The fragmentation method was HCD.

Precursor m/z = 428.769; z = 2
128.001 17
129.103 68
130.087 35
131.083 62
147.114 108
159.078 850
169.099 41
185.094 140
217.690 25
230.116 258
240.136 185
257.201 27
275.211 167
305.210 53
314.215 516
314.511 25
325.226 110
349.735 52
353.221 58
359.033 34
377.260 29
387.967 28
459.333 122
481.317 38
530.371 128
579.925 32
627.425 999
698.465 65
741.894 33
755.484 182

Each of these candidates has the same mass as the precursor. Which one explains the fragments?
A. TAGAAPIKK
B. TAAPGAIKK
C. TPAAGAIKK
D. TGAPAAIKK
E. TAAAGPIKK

Option D. Counting the matched b and y ions gives 6 for A, 4 for B, 4 for C, 11 for D and 3 for E.

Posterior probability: 99%
Ions assigned: {"y1-H2O": 129.103, "y1-NH3": 130.087, "a2": 131.083, "y1": 147.114, "b2": 159.078, "internal AP": 169.099, "b3": 230.116, "internal APA": 240.136, "y2-H2O": 257.201, "y2": 275.211, "y6²⁺": 314.215, "y7²⁺": 349.735, "internal PAAI": 353.221, "y4": 459.333, "internal PAAIK": 481.317, "y5": 530.371, "y6": 627.425, "y7": 698.465, "y8": 755.484}